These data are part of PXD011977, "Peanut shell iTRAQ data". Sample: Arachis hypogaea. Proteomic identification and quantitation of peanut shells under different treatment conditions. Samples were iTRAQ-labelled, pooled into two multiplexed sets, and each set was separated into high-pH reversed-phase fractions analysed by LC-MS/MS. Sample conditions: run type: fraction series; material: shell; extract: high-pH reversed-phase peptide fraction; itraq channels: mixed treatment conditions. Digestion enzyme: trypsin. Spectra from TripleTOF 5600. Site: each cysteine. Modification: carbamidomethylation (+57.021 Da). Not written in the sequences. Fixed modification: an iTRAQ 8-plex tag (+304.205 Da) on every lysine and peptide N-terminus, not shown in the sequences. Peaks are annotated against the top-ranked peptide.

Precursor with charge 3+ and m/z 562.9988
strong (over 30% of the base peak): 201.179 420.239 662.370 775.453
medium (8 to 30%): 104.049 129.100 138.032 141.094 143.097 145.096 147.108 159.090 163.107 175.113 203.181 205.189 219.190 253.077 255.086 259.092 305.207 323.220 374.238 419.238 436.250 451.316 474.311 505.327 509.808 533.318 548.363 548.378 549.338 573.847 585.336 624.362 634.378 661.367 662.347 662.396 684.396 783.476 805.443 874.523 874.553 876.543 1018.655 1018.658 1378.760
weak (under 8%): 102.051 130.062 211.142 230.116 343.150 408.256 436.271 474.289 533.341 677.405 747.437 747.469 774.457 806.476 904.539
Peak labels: a1 = 408.256, b1 = 436.250, b2 = 549.338, y5 = 585.336, b3 = 677.405, y6 = 684.396, y7 = 783.476, b5 = 805.443, b6 = 904.539
Interpretation: MIQAGVVVAPIER
Estimated probability: 90%
Modified residues: only the fixed ones
Monoisotopic mass: 1685.9805 Da
Backbone bonds with an ion: 7 of 12
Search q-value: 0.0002